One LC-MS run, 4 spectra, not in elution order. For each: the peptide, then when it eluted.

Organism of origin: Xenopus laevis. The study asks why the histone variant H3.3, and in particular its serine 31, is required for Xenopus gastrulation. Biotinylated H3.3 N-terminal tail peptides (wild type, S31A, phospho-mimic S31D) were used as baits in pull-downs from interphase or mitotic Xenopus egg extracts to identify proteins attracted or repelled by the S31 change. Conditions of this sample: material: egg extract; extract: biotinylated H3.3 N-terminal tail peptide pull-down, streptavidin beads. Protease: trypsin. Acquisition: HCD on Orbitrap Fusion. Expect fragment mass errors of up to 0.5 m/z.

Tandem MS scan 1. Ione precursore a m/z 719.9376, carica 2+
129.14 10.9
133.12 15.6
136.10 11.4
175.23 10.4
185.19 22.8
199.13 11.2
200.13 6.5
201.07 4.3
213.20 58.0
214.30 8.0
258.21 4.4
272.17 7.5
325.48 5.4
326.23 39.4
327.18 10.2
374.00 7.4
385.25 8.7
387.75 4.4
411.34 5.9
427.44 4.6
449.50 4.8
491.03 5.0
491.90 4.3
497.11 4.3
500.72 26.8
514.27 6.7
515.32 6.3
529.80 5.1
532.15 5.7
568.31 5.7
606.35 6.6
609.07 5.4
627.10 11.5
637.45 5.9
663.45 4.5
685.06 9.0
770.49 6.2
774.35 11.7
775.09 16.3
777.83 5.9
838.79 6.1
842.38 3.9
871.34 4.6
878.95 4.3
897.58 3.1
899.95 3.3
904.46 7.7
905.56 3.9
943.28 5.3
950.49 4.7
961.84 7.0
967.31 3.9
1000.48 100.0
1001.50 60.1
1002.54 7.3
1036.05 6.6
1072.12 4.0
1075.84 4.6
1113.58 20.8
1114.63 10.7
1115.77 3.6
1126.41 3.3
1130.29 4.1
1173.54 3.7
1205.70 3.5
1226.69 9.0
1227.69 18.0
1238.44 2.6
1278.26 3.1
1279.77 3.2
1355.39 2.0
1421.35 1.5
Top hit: LVILPEFLEIPR
Estimated probability: 0.99
Ion assignments: 175.23: y1; 185.19: a2; 213.20: b2; 272.17: y2; 326.23: b3; 385.25: y3; 387.75: y6(2+); 411.34: a4; 500.72: y8(2+); 514.27: y4; 637.45: a6; 663.45: y11(2+); 774.35: y6; 897.58: a8; 1000.48: y8; 1001.50: y8 iso1; 1113.58: y9; 1114.63: y9 iso1; 1226.69: y10
Elution time: 105.5 minutes

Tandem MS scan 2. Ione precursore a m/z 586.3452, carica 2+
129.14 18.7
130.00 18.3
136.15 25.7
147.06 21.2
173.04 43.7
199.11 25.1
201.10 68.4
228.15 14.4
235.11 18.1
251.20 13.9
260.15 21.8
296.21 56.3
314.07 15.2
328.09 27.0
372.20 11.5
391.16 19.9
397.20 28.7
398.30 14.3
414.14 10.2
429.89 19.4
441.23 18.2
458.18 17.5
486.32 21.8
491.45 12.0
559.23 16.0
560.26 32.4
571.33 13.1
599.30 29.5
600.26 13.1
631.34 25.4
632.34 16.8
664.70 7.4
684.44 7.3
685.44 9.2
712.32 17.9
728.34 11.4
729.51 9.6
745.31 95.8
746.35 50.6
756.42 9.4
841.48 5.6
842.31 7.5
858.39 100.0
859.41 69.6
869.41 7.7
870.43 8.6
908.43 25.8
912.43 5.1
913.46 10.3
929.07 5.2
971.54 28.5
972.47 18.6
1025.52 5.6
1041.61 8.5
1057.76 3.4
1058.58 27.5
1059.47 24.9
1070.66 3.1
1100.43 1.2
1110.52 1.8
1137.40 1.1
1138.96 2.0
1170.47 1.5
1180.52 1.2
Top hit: LSILNAYHLK
Estimated probability: 0.99
Ion assignments: 129.14: y1-H2O; 136.15: imm Y; 147.06: y1; 173.04: a2; 201.10: b2; 260.15: y2; 296.21: b3-H2O; 314.07: b3; 397.20: y3; 429.89: y7(2+); 486.32: y8(2+); 560.26: y4; 631.34: y5; 728.34: y6-NH3; 745.31: y6; 746.35: y6 iso1; 841.48: y7-NH3; 858.39: y7; 859.41: y7 iso1; 912.43: b8; 971.54: y8; 972.47: y8 iso1; 1025.52: b9; 1058.58: y9
Elution time: 45.0 minutes

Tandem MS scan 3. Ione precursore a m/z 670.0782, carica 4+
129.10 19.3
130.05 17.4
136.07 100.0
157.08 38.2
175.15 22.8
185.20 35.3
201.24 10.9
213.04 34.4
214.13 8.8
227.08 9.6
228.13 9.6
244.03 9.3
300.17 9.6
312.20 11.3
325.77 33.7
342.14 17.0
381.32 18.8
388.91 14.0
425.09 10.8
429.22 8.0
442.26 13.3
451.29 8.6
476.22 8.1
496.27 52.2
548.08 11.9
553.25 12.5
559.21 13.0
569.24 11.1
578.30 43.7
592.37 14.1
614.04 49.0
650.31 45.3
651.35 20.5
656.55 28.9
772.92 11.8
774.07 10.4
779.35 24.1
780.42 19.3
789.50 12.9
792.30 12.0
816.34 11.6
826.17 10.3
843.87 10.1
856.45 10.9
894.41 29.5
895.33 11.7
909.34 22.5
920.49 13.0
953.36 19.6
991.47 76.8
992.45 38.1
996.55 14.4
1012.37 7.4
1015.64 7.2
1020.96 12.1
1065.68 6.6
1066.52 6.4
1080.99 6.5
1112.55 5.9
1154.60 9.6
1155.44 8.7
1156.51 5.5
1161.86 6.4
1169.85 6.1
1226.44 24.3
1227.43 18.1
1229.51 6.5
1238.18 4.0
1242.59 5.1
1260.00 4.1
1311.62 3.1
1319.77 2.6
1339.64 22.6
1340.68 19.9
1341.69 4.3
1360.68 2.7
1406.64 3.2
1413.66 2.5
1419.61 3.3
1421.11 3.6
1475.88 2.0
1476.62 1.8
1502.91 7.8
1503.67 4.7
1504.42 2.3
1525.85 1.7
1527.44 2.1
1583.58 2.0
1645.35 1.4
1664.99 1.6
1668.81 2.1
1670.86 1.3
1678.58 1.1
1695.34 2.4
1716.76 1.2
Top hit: ALPDDTPIHYTDALYPDEPQLHR
Estimated probability: 0.99
Ion assignments: 136.07: imm Y; 157.08: a2 or y1-H2O; 175.15: y1; 185.20: b2; 213.04: y3(2+); 312.20: y2; 325.77: y5(2+); 496.27: y8(2+); 553.25: y4; 650.31: y5; 651.35: y5 iso1; 779.35: y6; 843.87: b15(2+); 894.41: y7; 895.33: y7 iso1; 991.47: y8; 992.45: y8 iso1; 1154.60: y9; 1155.44: y9 iso1; 1238.18: y21-H2O(2+); 1339.64: b12; 1340.68: b12 iso1; 1668.81: b15-H2O
Elution time: 63.5 minutes

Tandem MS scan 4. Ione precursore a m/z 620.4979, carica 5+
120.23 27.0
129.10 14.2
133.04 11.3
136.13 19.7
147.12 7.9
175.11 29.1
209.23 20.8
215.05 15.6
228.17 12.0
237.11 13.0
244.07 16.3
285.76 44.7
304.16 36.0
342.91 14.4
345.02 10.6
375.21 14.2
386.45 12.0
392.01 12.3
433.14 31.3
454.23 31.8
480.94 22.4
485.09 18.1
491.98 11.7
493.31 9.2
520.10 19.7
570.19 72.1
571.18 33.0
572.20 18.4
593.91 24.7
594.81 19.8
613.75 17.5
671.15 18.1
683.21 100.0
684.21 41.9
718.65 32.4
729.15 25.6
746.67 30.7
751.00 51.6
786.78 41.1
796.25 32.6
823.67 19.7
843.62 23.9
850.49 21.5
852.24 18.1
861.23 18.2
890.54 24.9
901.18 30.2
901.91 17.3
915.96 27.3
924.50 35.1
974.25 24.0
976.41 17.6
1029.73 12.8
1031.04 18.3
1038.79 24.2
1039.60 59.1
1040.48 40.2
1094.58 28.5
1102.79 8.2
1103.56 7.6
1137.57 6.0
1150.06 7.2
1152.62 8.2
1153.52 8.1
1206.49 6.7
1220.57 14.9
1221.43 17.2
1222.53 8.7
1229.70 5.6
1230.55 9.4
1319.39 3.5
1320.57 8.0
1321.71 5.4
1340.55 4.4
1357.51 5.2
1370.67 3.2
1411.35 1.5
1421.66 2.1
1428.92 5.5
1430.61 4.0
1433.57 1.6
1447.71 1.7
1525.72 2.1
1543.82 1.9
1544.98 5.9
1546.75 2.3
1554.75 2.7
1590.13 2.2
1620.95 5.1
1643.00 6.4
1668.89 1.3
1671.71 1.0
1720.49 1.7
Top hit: VQNRDGEFELMHVDEFIDQLLHEER
Estimated probability: 0.99
Ion assignments: 175.11: y1; 228.17: b2; 285.76: y4(2+); 304.16: y2; 433.14: y3; 570.19: y4; 571.18: y4 iso1; 683.21: y5; 684.21: y5 iso1; 718.65: y17(3+); 729.15: b12(2+); 796.25: y6; 890.54: y14(2+); 924.50: y7; 974.25: b16(2+); 1039.60: y8; 1040.48: y8 iso1; 1152.62: y9; 1525.72: y12-H2O; 1543.82: y12
Elution time: 99.1 minutes